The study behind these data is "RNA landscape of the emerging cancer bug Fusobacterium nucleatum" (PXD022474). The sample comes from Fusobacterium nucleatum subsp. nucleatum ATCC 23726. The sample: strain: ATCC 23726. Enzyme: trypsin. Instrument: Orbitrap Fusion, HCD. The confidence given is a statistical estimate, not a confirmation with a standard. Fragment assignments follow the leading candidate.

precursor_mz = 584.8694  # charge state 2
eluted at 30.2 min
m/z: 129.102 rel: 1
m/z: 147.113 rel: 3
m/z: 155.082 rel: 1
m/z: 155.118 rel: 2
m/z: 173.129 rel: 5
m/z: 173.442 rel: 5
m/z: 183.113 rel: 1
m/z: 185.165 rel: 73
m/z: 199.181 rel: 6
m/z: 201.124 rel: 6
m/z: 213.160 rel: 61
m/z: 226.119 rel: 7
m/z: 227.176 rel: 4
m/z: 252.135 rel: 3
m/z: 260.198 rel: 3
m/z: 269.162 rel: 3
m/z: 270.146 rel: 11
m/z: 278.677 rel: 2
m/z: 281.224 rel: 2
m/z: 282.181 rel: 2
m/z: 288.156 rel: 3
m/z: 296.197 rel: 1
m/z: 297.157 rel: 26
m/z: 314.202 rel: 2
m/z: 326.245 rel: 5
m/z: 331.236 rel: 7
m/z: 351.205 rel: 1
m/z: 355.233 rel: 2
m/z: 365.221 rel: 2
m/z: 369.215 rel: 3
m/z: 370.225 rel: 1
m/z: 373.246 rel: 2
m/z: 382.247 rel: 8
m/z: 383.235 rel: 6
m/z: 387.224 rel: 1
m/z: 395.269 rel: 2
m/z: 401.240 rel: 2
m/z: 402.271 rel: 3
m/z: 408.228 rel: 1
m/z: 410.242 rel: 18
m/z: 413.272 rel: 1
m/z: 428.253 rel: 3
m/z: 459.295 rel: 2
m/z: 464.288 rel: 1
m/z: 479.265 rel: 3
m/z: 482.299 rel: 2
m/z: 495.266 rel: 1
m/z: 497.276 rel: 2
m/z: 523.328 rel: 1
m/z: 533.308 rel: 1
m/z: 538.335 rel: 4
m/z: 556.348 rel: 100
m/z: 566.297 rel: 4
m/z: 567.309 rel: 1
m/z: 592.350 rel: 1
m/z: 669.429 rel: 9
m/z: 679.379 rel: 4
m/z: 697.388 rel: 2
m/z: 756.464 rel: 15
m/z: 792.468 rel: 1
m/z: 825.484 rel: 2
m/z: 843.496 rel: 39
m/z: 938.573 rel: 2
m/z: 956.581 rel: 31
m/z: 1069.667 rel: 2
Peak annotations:
147.113	y1 +K
260.198	y2 +I
331.236	y3 +A
402.271	y4 +A
459.295	y5 +G
556.348	y6 +P
278.677	y6^2+
669.429	y7 +I
756.464	y8 +S
843.496	y9 +S
956.581	y10 +L
1069.667	y11 +L
213.160	b2 +VL
326.245	b3 +L
129.102	y1-H2O
370.225	y8-NH3^2+
825.484	y9-H2O
938.573	y10-H2O
395.269	b4-H2O
482.299	b5-H2O
185.165	a2
155.082	int PG
173.129	int LS-CO
183.113	int LS-H2O
199.181	int LL-CO
201.124	int LS
226.119	int PGA
227.176	int LL
270.146	int LSS-H2O
288.156	int LSS
297.157	int PGAA
401.240	int LLSS
410.242	int PGAAI
Proposed sequence: VLLSSIPGAAIK
Estimated confidence: confident, 99%
Molecular formula: C54H97N13O15 | Explained intensity: 85% | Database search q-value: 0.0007 | Source protein: DNA-directed RNA polymerase subunit alpha (rpoA, Q8RE44) | Residues: 45-56 | Organism: Fusobacterium nucleatum | Order not fixed by the main ion series: none